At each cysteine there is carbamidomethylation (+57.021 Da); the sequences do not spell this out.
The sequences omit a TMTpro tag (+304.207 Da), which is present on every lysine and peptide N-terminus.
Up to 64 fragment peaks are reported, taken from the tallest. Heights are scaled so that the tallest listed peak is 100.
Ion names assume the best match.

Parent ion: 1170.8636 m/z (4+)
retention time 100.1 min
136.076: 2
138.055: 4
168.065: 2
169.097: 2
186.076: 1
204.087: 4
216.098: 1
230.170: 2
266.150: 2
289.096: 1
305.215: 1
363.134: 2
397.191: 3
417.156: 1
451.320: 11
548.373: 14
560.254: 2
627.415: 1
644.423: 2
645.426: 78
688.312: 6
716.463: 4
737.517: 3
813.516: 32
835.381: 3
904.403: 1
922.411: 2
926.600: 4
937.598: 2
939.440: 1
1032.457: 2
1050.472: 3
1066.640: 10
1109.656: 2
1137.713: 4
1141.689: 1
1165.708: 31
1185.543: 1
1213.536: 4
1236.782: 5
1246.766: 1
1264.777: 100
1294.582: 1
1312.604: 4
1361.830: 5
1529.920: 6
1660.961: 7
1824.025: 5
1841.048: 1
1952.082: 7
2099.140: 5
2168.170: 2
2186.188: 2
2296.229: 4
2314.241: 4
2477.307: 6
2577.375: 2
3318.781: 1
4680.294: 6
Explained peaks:
451.32,y1
548.37,y2
645.43,y3
716.46,y4
813.52,y5
926.60,y6
1141.69,y8
737.52,b1
937.60,b3
1066.64,b4
1165.71,b5
1264.78,b6
1361.83,b7
1529.92,b9
1660.96,b10
1824.03,b11
1952.08,b12
2099.14,b13
2186.19,b14
2314.24,b15
2477.31,b16
627.42,y3-H2O
1246.77,b6-H2O
2168.17,b14-H2O
2296.23,b15-H2O
1137.71,a5
1236.78,a6
169.10,internal PA
216.10,internal SQ
266.15,internal PPA
289.10,internal CQ
363.13,internal M[+15.9949]SQ
397.19,internal PPAM
417.16,internal CQQ
560.25,internal PPAMY
688.31,internal PPAMYQ
136.08,Y immonium
305.22,cleaved tag
Ranked matches:
1. KAEEVVPPAMYQFSQYVCQQTGLEM[+15.9949]SQLPAPPK (0.99)
Chemical formula: C191[13C]21H334N44[15N]6O61S3 | Theoretical neutral mass: 4679.4259 Da | Mass error: -0.1 ppm | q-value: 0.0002 | Protein: MICOS complex subunit MIC13 (Micos13, M0R719) | Location: 43-75 | Species: Rattus norvegicus

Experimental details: Source organism: Rattus norvegicus. Recorded for this sample: material: hippocampus; time: young adult (8 weeks old at start); tmt mix: ethanol gavage and water gavage rats; fraction: 9. Digest: trypsin. Data acquired on Q Exactive HF.